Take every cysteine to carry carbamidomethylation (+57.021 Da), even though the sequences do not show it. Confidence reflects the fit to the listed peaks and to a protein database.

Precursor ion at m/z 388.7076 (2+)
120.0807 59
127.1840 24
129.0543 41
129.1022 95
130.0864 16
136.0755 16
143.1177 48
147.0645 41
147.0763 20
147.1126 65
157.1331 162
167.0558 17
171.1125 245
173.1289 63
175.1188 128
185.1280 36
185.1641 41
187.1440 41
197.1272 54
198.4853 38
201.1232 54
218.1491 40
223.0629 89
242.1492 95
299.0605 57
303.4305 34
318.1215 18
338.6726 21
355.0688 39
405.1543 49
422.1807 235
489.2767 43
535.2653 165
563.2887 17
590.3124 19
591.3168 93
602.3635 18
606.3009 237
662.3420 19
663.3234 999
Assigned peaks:
mz,ion
143.1177,a2
157.1331,internal-AI-CO
171.1125,b2
173.1289,internal-IS-CO
175.1188,y1
185.1280,internal-AI
201.1232,internal-IS
242.1492,b3
318.1215,y2-NH3
405.1543,y3-NH3
422.1807,y3
535.2653,y4
606.3009,y5
663.3234,y6
Candidates:
* IGAISCR, probability 99%
PTMs: only the fixed ones; Precursor mass error: -0.5 ppm; Intensity explained: 71%; Cleavages seen: 5 of 6; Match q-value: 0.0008; Neutral mass: 775.401 Da; Order not shown by the fragments: S5-C6

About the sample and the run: Digestion protease: trypsin. Peptide fragmentation: HCD.